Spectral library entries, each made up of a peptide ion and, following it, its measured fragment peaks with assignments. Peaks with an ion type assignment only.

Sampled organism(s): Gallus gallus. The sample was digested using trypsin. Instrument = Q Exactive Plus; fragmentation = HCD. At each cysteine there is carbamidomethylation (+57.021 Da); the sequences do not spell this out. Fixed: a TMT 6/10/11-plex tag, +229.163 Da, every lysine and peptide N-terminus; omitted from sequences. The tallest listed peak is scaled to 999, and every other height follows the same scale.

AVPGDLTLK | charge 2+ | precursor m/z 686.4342
230.170 | 645 whole tag
270.108 | 94 internal-PGD
273.212 | 272 a1
301.207 | 976 b1
372.280 | 430 a2
376.275 | 421 y1
400.275 | 917 b2
486.799 | 58 y7^2
489.359 | 214 y2
590.406 | 137 y3
669.378 | 285 b5
703.490 | 339 y4
782.454 | 48 b6
875.537 | 76 y6
883.503 | 69 b7
972.589 | 999 y7
996.584 | 44 b8
1071.656 | 115 y8
P(correct): 0.99

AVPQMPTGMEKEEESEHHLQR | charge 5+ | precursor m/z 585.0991
102.055 | 105 imm(E)
104.053 | 401 imm(M)
110.071 | 351 imm(H)
175.119 | 192 y1
226.118 | 152 internal-PQ
230.170 | 333 whole tag
301.207 | 178 b1
372.281 | 113 a2
400.275 | 999 b2
416.261 | 138 y3
553.320 | 240 y4
597.391 | 129 a4
625.386 | 697 b4
656.650 | 129 y14^3
722.686 | 196 y16^3
756.425 | 130 b5
825.925 | 93 y11^2
906.447 | 131 y7
984.471 | 166 y14^2
1034.995 | 111 y15^2
1035.497 | 179 y8
P(correct): 0.99